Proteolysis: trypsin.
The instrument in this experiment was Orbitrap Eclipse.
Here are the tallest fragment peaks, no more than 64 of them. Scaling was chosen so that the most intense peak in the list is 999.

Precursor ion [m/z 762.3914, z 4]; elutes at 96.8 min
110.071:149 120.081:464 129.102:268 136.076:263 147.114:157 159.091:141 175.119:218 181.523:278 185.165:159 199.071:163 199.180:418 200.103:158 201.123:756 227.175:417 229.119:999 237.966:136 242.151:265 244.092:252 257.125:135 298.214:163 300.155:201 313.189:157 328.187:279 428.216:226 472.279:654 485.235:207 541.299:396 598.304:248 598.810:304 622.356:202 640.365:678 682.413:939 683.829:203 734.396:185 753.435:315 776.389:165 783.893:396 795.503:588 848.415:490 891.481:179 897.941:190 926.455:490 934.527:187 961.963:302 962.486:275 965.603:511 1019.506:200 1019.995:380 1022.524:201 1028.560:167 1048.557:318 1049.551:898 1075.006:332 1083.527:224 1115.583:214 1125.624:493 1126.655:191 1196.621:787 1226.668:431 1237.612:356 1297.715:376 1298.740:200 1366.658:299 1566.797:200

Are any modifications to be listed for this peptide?
No modification to report.

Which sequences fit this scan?
DLAQLVLQQDAGVESIESQMQAAHSHIK (prob. 99%)

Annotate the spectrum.
110.071 imm(H), 129.102 y1-H2O+, 147.114 y1+, 201.123 a2+, 229.119 b2+, 244.092 internal DAG, 300.155 b3+, 313.189 internal LAQ, 428.216 b4+, 485.235 internal LQQD, 541.299 b5+, 622.356 b6-H2O+, 640.365 b6+, 683.829 y12++, 783.893 y14++, 848.415 y15++, 891.481 y8+, 897.941 y16++, 926.455 y17++, 961.963 y18++, 1019.506 y19++, 1022.524 y9+, 1075.006 y20-NH3++, 1083.527 y20++, 1237.612 y11+, 1366.658 y12+, 1566.797 y14+
Looks chimeric with: LLATC[Carbamidomethyl]GILPLPLDK, 2+, precursor 762.45. Ions: 227.175 b2+, 298.214 b3+, 472.279 y4+, 682.413 y6+, 795.503 y7+, 965.603 y9+, 1297.715 y12+